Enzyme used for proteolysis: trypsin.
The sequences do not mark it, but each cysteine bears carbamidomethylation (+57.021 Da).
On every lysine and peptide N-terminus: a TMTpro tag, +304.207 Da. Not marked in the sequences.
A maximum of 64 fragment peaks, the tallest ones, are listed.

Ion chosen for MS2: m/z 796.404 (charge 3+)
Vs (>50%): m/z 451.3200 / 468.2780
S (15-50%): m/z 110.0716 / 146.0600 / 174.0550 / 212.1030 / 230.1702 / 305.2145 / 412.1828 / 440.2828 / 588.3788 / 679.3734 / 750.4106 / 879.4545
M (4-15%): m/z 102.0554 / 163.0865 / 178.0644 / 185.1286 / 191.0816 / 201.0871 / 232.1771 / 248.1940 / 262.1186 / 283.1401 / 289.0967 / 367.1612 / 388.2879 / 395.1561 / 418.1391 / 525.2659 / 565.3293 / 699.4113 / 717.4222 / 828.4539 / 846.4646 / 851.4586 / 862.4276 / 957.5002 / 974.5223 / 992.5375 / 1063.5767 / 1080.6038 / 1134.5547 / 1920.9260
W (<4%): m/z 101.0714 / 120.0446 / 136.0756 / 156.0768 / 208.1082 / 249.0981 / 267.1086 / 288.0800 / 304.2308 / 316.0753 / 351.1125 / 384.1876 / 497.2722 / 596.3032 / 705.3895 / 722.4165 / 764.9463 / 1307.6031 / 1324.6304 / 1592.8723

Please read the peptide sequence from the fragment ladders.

Precursor m/z = 796.404, charge = 3+, neutral mass = 2386.190 Da.

y ions: C-terminus first, starting mass water plus a proton (19.018):
y1 451.3200: +432.3022 = K(+304.21)
y2 588.3788: +137.0588 = H
y3 717.4222: +129.0434 = E
y4 846.4646: +129.0424 = E
y5 974.5223: +128.0577 = Q
y6 1134.5547: +160.0324 = C(+57.02)
y7 1324.6304: +190.0757 = W(+3.99)
Difference between MH+ and the last y ion: 1062.57 = a gap of unknown composition

The b ions, taken from the N-terminus, build up from a proton (1.007):
b1 468.2780: +467.2707 = Y with the terminal +304.21
b2 565.3293: +97.0513 = P
b3 679.3734: +114.0441 = N
b4 750.4106: +71.0372 = A
b5 879.4545: +129.0439 = E
b6 992.5375: +113.0830 = L/I
b7 1063.5767: +71.0392 = A

The peptide assignment is YPNAELAW[+3.9949]CQEEHK, for which the calculated mass is 2386.187 Da. Telling L from I takes more than these masses.

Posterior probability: 90%
Identified fragments: b1 (468.28); y1 (451.32); b5 (879.45); y2 (588.38); tag ion (305.21); b4 (750.41); a1 (440.28); H immonium (110.07); b3 (679.37); internal-PN (212.10); internal-PNAE (412.18); y3 (717.42); internal-PNA (283.14); E immonium (102.06); y3-H2O (699.41); b6 (992.54); y4 (846.46); y5-NH3 (957.50); y6 (1134.55); internal-CQ (289.10); y4-H2O (828.45); b7 (1063.58); internal-AE (201.09); internal-AW[+3.9949] (262.12); b2 (565.33); internal-PNAEL (525.27); internal-CQE (418.14); y5 (974.52); internal-LA (185.13); a5 (851.46); b5-NH3 (862.43); internal-PNAELA (596.30); a4 (722.42); Y immonium (136.08); y7 (1324.63); internal-W[+3.9949]C (351.11); y7-NH3 (1307.60); internal-EH-H2O (249.10); Q immonium (101.07); internal-EH (267.11)